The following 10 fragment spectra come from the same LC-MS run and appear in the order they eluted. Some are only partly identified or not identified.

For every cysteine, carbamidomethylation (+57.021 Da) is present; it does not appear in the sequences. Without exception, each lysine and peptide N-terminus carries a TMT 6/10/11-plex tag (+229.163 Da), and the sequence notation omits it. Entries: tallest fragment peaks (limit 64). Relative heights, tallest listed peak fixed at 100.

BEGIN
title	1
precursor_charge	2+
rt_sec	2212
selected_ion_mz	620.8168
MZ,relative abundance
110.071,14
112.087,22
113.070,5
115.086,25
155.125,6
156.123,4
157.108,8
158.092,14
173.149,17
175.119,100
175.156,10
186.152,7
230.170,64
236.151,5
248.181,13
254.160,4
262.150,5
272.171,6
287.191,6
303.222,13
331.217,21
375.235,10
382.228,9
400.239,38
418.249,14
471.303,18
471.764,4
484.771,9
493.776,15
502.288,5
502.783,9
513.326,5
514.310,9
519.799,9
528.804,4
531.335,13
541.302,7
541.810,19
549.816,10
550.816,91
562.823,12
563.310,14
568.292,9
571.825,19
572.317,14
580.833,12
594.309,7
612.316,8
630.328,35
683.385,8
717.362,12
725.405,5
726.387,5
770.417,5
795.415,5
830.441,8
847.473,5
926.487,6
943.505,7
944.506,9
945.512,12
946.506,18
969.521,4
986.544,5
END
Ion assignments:
- 175.119: y1 +R
- 531.335: y4 +SLR
- 331.217: b1 +T
- 157.108: y1-H2O
- 158.092: y1-NH3
- 513.326: y4-H2O
- 514.310: y4-NH3
- 725.405: y6-H2O
- 726.387: y6-NH3
- 400.239: b2-H3PO4
- 612.316: b4-H3PO4
- 484.771: b7-H3PO4++
- 303.222: a1
- 571.825: p-H3PO4++
- 112.087: immonium R-NH3
- 230.170: tag ion
Rank 1: TS[+79.9663]PDSLRR (moderate, 70%); else TSPDS[+79.9663]LRR (very weak, 25%); else T[+79.9663]SPDSLRR (very weak, 5%)

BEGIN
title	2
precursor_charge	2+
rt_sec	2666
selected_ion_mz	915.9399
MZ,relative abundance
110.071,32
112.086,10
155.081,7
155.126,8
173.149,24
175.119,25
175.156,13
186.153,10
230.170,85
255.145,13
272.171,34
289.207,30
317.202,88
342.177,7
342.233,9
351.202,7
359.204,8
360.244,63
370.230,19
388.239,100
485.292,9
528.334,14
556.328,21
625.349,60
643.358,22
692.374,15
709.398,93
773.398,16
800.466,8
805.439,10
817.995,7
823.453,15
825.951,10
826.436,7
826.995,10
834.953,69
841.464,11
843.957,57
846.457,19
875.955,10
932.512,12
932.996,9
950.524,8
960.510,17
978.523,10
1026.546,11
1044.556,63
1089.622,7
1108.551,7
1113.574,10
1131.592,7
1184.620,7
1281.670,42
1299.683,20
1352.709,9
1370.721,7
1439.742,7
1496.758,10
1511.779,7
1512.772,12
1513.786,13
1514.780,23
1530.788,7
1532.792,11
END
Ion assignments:
- 175.119: y1 +R
- 272.171: y2 +P
- 359.204: y3 +S
- 773.398: y7
- 317.202: b1 +S
- 388.239: b2 +A
- 485.292: b3 +P
- 556.328: b4 +A
- 643.358: b5 +S
- 255.145: y2-NH3
- 342.177: y3-NH3
- 709.398: y7-CH4SO
- 846.457: y8-CH4SO
- 370.230: b2-H2O
- 625.349: b5-H2O
- 823.453: b7-H3PO4
- 960.510: b8-H3PO4
- 289.207: a1
- 360.244: a2
- 528.334: a4
- 155.081: int(PG)
- 110.071: immonium H
- 112.086: immonium R-NH3
- 230.170: tag ion
Rank 1: SAPASPT[+79.9663]HPGLM[+15.9949]SPR (moderate, 65%); else SAPAS[+79.9663]PTHPGLM[+15.9949]SPR (very weak, 30%)

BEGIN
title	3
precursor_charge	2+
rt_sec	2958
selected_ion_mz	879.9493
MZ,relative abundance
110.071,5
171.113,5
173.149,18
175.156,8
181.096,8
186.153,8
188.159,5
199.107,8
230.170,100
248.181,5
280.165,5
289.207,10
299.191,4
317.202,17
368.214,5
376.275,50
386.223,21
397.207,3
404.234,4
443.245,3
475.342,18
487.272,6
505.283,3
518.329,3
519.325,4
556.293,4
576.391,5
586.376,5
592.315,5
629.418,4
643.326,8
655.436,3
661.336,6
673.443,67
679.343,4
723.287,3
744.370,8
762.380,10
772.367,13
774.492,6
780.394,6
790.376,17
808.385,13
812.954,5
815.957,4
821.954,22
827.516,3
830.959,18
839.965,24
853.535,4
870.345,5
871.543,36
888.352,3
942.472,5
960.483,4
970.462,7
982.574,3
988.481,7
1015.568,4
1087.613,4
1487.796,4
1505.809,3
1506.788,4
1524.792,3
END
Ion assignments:
- 376.275: y1 +K
- 475.342: y2 +V
- 576.391: y3 +T
- 673.443: y4 +P
- 774.492: y5 +T
- 871.543: y6 +P
- 1087.613: y8 +SE
- 317.202: b1 +S
- 404.234: b2 +S
- 505.283: b3 +T
- 888.352: b6 +S[+79.9663]SE
- 655.436: y4-H2O
- 853.535: y6-H2O
- 982.574: y7-H2O
- 386.223: b2-H2O
- 487.272: b3-H2O
- 661.336: b5-H3PO4
- 790.376: b6-H3PO4
- 870.345: b6-H2O
- 988.481: b8-H3PO4
- 289.207: a1
- 830.959: p-H3PO4++
- 171.113: int(PT-CO)
- 181.096: int(PT-H2O)
- 199.107: int(PT)
- 397.207: int(PTPT)
- 230.170: tag ion
Rank 1: SSTS[+79.9663]SEPTPTVK (weak, 55%); else SSTSS[+79.9663]EPTPTVK (very weak, 35%); else SST[+79.9663]SSEPTPTVK (very weak, 5%)

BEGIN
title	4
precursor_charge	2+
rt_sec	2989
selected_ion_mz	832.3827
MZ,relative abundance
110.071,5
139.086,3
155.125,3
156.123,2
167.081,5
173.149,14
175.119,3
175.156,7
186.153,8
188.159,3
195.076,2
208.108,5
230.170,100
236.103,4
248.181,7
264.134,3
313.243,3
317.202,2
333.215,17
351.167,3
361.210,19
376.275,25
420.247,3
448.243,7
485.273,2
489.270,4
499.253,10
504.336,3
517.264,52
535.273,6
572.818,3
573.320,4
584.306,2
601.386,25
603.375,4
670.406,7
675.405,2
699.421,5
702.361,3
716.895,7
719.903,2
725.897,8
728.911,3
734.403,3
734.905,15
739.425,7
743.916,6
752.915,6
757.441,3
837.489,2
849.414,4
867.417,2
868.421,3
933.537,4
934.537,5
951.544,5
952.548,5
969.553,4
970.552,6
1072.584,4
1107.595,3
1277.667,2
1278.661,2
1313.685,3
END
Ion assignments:
- 376.275: y1 +K
- 504.336: y2 +Q
- 601.386: y3 +P
- 361.210: b1 +M
- 448.243: b2 +S
- 670.406: y4-H3PO4
- 757.441: y5-H3PO4
- 951.544: y7-H3PO4
- 517.264: b3-H3PO4
- 333.215: a1
- 420.247: a2
- 230.170: tag ion
- 952.548: y7-H3PO4 13C
Rank 1: MSS[+79.9663]PPSS[+79.9663]PQK (strong, 95%)
Calculated monoisotopic mass: 1662.7495 Da
Matched intensity: 54%
Order not fixed by the main ion series: S3-S7

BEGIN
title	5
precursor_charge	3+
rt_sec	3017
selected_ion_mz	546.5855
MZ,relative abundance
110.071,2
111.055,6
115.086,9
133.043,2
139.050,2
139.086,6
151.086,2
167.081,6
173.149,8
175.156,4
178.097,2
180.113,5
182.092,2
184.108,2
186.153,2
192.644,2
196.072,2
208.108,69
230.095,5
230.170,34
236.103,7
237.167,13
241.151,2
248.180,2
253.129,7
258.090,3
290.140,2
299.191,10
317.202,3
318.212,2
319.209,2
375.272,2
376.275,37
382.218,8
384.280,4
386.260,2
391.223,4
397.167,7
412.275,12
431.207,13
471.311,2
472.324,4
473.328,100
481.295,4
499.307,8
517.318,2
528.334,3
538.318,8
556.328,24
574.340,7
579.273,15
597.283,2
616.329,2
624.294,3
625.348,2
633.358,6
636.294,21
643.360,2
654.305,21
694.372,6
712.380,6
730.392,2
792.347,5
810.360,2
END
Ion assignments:
- 376.275: y1 +K
- 473.328: y2 +P
- 237.167: y2++
- 633.358: y3 +C
- 397.167: b1 +S[+79.9663]
- 597.283: b3 +LS
- 654.305: b4 +G
- 616.329: y3-NH3
- 412.275: b2-H3PO4
- 499.307: b3-H3PO4
- 579.273: b3-H2O
- 556.328: b4-H3PO4
- 636.294: b4-H2O
- 643.360: b5-H3PO4
- 810.360: b6-H3PO4
- 230.095: int(PC-CO)
- 258.090: int(PC)
- 133.043: immonium C(cam)
- 230.170: tag ion
Rank 1: S[+79.9663]LSGSS[+79.9663]PCPK (very strong, 98%)
Calculated monoisotopic mass: 1636.7339 Da
Matched intensity: 55%
Order not fixed by the main ion series: L2-S3, S5-P7

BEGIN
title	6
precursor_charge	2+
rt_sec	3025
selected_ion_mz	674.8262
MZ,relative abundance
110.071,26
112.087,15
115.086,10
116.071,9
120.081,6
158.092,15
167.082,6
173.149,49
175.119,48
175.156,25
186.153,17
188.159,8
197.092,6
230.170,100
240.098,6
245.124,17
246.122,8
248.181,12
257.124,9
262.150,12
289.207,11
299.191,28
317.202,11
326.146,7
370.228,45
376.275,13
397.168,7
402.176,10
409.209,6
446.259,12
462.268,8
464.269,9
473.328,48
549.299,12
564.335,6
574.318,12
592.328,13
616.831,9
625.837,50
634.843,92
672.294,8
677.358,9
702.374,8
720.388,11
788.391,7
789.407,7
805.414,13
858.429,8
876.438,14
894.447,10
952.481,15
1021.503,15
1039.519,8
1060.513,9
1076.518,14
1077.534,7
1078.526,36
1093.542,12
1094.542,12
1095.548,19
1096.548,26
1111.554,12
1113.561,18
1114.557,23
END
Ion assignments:
- 175.119: y1 +R
- 262.150: y2 +S
- 462.268: y4 +SL
- 549.299: y5 +S
- 677.358: y6 +Q
- 805.414: y7 +Q
- 952.481: y8 +F
- 397.168: b1 +S[+79.9663]
- 672.294: b3 +FQ
- 158.092: y1-NH3
- 245.124: y2-NH3
- 788.391: y7-NH3
- 446.259: b2-H3PO4
- 574.318: b3-H3PO4
- 702.374: b4-H3PO4
- 789.407: b5-H3PO4
- 876.438: b6-H3PO4
- 625.837: p-H3PO4++
- 112.087: immonium R-NH3
- 120.081: immonium F
- 230.170: tag ion
Rank 1: S[+79.9663]FQQSSLSR (very strong, 99%)
Calculated monoisotopic mass: 1347.6387 Da
Matched intensity: 35%
Order not fixed by the main ion series: S6-L7

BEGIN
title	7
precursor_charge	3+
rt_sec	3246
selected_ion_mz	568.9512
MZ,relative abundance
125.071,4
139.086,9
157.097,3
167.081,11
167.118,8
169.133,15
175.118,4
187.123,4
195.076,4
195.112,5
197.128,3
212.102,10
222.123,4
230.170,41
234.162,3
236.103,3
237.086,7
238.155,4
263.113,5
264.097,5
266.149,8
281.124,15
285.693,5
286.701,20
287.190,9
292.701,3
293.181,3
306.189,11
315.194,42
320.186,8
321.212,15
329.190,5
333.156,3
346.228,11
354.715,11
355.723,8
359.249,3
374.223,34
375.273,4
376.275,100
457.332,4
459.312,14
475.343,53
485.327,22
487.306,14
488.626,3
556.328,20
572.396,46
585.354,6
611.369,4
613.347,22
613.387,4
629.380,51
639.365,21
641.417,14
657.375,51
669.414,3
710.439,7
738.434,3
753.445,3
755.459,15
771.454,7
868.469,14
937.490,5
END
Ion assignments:
- 376.275: y1 +K
- 475.343: y2 +V
- 572.396: y3 +P
- 286.701: y3++
- 287.190: b1 +G
- 374.223: b2 +S
- 487.306: b3 +I
- 359.249: y1-NH3
- 457.332: y2-H2O
- 641.417: y4-H3PO4
- 321.212: y4-H3PO4++
- 755.459: y5-H3PO4
- 556.328: b4-H3PO4
- 657.375: b5-H3PO4
- 868.469: b7-H3PO4
- 346.228: a2
- 459.312: a3
- 169.133: int(PV-CO)
- 197.128: int(PV)
- 212.102: int(PN)
- 230.170: tag ion
Rank 1: GSIS[+79.9663]TPNS[+79.9663]PVK (moderate, 65%); else GSIST[+79.9663]PNS[+79.9663]PVK (very weak, 30%)

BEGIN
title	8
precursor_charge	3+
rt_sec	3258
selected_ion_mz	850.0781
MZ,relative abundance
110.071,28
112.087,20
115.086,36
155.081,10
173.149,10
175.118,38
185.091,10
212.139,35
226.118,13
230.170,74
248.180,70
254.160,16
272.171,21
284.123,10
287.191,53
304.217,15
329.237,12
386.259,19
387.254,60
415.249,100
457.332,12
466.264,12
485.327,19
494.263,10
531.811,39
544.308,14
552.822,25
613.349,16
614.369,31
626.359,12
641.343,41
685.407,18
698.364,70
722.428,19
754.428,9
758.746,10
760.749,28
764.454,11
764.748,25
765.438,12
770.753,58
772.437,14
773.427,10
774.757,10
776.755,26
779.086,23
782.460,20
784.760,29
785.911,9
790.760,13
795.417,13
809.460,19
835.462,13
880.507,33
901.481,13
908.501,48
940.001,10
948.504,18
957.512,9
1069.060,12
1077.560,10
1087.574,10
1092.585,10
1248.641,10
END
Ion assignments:
- 175.118: y1 +R
- 272.171: y2 +P
- 685.407: y6
- 782.460: y7 +P
- 287.191: b1 +G
- 415.249: b2 +Q
- 641.343: b4 +PE
- 698.364: b5 +G
- 795.417: b6 +P
- 908.501: b7 +L
- 1092.585: b9 +PS
- 254.160: y2-H2O
- 764.454: y7-H2O
- 765.438: y7-NH3
- 552.822: y10-H3PO4++
- 1248.641: b11-H3PO4
- 387.254: a2
- 613.349: a4
- 880.507: a7
- 284.123: int(PEG)
- 494.263: int(PEGPL)
- 112.087: immonium R-NH3
- 230.170: tag ion
Rank 1: GQPEGPLPSSS[+79.9663]PRS[+79.9663]PSGLRPR (strong, 85%); else GQPEGPLPSS[+79.9663]SPRS[+79.9663]PSGLRPR (very weak, 10%)
Calculated monoisotopic mass: 2547.2199 Da
Matched intensity: 48%
Order not fixed by the main ion series: P3-E4, P8-S9, S10-S14, S16-R19

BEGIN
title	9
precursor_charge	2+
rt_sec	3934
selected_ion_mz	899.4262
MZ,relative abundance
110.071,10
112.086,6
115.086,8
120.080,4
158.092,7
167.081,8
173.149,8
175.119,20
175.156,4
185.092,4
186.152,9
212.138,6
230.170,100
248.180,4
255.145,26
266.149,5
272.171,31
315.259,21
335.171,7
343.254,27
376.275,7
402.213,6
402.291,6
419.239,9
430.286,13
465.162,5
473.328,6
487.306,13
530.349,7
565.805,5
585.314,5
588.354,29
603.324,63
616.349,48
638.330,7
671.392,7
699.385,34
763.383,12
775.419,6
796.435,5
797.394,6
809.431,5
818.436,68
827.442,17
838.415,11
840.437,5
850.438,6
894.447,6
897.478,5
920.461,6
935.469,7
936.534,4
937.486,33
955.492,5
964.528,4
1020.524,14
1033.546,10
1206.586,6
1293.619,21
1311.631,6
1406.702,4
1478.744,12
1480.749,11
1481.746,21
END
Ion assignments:
- 175.119: y1 +R
- 272.171: y2 +P
- 419.239: y3 +F
- 603.324: y5 +PS
- 343.254: b1 +L
- 430.286: b2 +S
- 487.306: b3 +G
- 616.349: b4 +E
- 763.383: b5 +M[+15.9949]
- 158.092: y1-NH3
- 255.145: y2-NH3
- 402.213: y3-NH3
- 585.314: y5-H2O
- 840.437: y8-H3PO4
- 937.486: y9-H3PO4
- 699.385: b5-CH4SO
- 796.435: b6-CH4SO
- 964.528: b8-CH4SO
- 315.259: a1
- 402.291: a2
- 588.354: a4
- 850.438: p-H3PO4++
- 266.149: int(PPA)
- 112.086: immonium R-NH3
- 120.080: immonium F
- 230.170: tag ion
Rank 1: LSGEM[+15.9949]PPAS[+79.9663]PSFPR (very strong, 98%)
Calculated monoisotopic mass: 1796.8371 Da
Matched intensity: 60%
Order not fixed by the main ion series: P6-S9, P10-S11

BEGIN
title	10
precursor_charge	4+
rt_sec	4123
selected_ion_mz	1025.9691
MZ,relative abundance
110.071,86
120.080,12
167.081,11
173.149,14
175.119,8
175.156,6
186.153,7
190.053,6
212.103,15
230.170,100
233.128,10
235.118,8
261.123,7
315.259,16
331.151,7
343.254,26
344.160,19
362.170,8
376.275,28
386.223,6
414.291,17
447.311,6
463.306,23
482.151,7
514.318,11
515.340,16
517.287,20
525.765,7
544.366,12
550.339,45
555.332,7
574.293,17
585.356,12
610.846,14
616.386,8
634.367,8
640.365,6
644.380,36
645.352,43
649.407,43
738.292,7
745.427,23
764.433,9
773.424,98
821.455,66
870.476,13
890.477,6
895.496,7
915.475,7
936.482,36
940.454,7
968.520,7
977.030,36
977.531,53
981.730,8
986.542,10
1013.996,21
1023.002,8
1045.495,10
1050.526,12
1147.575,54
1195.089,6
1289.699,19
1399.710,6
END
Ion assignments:
- 376.275: y1 +K
- 463.306: y2 +S
- 550.339: y3 +S
- 649.407: y4 +V
- 764.433: y5 +D
- 821.455: y6 +G
- 343.254: b1 +L
- 414.291: b2 +A
- 515.340: b3 +T
- 644.380: b4 +E
- 773.424: b5 +E
- 870.476: b6 +P
- 610.846: b9++ +PPR
- 1289.699: b10-H3PO4
- 645.352: b10-H3PO4++
- 1023.002: b17-H3PO4++
- 315.259: a1
- 616.386: a4
- 745.427: a5
- 212.103: int(PN)
- 233.128: int(PY-CO)
- 235.118: int(HP)
- 261.123: int(PY)
- 344.160: int(PYT-H2O)
- 362.170: int(PYT)
- 110.071: immonium H
- 120.080: immonium F
- 230.170: tag ion
Rank 1: LATEEPPPRS[+79.9663]PPESESEPYTFS[+79.9663]HPNNGDVSSK (very weak, 35%); else LATEEPPPRS[+79.9663]PPESESEPYT[+79.9663]FSHPNNGDVSSK (very weak, 25%); else LATEEPPPRS[+79.9663]PPESESEPY[+79.9663]TFSHPNNGDVSSK (very weak, 15%); else LATEEPPPRS[+79.9663]PPES[+79.9663]ESEPYTFSHPNNGDVSSK (very weak, 5%); else something unlisted (very weak, 20%)

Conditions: The analysed material came from Homo sapiens. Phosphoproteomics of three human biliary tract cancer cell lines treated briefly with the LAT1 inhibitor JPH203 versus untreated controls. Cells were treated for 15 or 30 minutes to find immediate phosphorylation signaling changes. Recorded for this sample: material: biliary tract cancer cells; strain: KKU-100; time: 15 min; extract: Fe(III)-IMAC phosphopeptide enrichment. Digestion of the proteins employed trypsin. Measurements were performed with Q Exactive as the instrument.